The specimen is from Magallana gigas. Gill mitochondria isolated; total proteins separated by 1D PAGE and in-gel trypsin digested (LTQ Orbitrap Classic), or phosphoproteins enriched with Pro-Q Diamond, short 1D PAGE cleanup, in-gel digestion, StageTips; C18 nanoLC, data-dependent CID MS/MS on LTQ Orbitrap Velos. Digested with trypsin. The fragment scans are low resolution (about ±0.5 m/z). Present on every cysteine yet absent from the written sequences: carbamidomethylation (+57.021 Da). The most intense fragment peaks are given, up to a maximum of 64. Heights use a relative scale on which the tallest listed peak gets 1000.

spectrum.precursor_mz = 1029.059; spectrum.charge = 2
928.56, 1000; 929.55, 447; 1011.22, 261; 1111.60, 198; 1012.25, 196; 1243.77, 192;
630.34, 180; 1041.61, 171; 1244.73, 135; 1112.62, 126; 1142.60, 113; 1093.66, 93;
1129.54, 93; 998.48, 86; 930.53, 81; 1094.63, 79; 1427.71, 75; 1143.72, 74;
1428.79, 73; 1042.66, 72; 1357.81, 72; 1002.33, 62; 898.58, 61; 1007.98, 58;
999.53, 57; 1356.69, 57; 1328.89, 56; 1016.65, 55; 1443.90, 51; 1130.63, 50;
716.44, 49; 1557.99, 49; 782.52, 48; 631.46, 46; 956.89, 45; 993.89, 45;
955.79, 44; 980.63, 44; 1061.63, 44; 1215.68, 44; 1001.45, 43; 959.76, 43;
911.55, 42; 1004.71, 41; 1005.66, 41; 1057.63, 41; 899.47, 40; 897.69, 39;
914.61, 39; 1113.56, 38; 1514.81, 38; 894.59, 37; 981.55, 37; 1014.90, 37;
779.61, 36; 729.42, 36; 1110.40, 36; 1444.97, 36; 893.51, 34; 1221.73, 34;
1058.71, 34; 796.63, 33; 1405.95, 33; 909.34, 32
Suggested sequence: LGLSENSLTTLPDTLQNLK
Reliability: 90%
Calculated monoisotopic mass: 2056.1052 Da
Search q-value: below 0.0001
Precursor neutral mass: 2056.103 Da
Order taken from the database: L1-E5, P12-D13, T14-K19
Annotated peaks:
928.56, 1000 y8; 929.55, 447 y8 isotope; 1011.22, 261 unknown; 1111.60, 198 b11-H2O; 1012.25, 196 unknown; 1243.77, 192 y11;
630.34, 180 unknown; 1041.61, 171 y9; 1244.73, 135 y11 isotope; 1112.62, 126 unknown; 1142.60, 113 y10; 1093.66, 93 unknown;
1129.54, 93 b11; 998.48, 86 b10-H2O; 930.53, 81 unknown; 1094.63, 79 unknown; 1427.71, 75 unknown; 1143.72, 74 y10 isotope;
1428.79, 73 unknown; 1042.66, 72 y9 isotope; 1357.81, 72 unknown; 1002.33, 62 unknown; 898.58, 61 b9-NH3; 1007.98, 58 unknown;
999.53, 57 unknown; 1356.69, 57 y12; 1328.89, 56 unknown; 1016.65, 55 b10; 1443.90, 51 y13; 1130.63, 50 b11 isotope;
716.44, 49 y6; 1557.99, 49 y14; 782.52, 48 unknown; 631.46, 46 unknown; 956.89, 45 unknown; 993.89, 45 unknown;
955.79, 44 unknown; 980.63, 44 unknown; 1061.63, 44 unknown; 1215.68, 44 unknown; 1001.45, 43 unknown; 959.76, 43 unknown;
911.55, 42 y8-NH3; 1004.71, 41 unknown; 1005.66, 41 unknown; 1057.63, 41 unknown; 899.47, 40 b9-NH3 isotope; 897.69, 39 unknown;
914.61, 39 unknown; 1113.56, 38 unknown; 1514.81, 38 unknown; 894.59, 37 unknown; 981.55, 37 unknown; 1014.90, 37 unknown;
779.61, 36 unknown; 729.42, 36 unknown; 1110.40, 36 unknown; 1444.97, 36 y13 isotope; 893.51, 34 unknown; 1221.73, 34 unknown;
1058.71, 34 unknown; 796.63, 33 unknown; 1405.95, 33 unknown; 909.34, 32 unknown